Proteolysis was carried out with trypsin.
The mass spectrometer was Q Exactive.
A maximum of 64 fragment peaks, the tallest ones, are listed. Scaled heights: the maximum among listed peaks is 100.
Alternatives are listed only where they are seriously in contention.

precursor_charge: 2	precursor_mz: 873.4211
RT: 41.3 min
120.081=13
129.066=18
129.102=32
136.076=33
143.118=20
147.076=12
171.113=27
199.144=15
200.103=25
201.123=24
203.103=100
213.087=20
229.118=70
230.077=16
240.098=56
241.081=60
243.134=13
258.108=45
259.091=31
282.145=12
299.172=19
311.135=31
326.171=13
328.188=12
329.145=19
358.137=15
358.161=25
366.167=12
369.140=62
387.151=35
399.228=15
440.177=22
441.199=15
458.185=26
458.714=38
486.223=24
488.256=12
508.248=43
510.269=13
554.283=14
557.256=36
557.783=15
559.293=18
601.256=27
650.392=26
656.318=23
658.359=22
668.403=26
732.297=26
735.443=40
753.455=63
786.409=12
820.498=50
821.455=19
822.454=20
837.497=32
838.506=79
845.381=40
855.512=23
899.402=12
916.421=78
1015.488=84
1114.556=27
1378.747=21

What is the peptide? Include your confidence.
{"NDQKDMIAVVEEQAVG": "99%"}

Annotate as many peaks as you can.
m/z 230.08: b2
m/z 358.14: b3
m/z 601.26: b5
m/z 732.30: b6
m/z 845.38: b7
m/z 916.42: b8
m/z 458.71: b8^2
m/z 1015.49: b9
m/z 508.25: b9^2
m/z 1114.56: b10
m/z 557.78: b10^2
m/z 899.40: b8-NH3
m/z 299.17: internal-QAV
m/z 311.14: internal-EQA-H2O
m/z 328.19: internal-VVE
m/z 329.15: internal-EQA
m/z 358.16: internal-VEE
m/z 369.14: internal-EEQ-H2O
m/z 387.15: internal-EEQ
m/z 458.19: internal-EEQA
m/z 486.22: internal-VEEQ
m/z 488.26: internal-KDMI

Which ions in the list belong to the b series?
b2, b3, b5, b6, b7, b8, b9 and b10.

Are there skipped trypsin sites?
The number of missed sites is 1: after K4.

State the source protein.
Nephrocystin 3-like N-terminal domain-containing protein (CC77DRAFT_972484, A0A177D8A3, Alternaria alternata), residues 1875 to 1890; number of other genes with the same peptide: 1.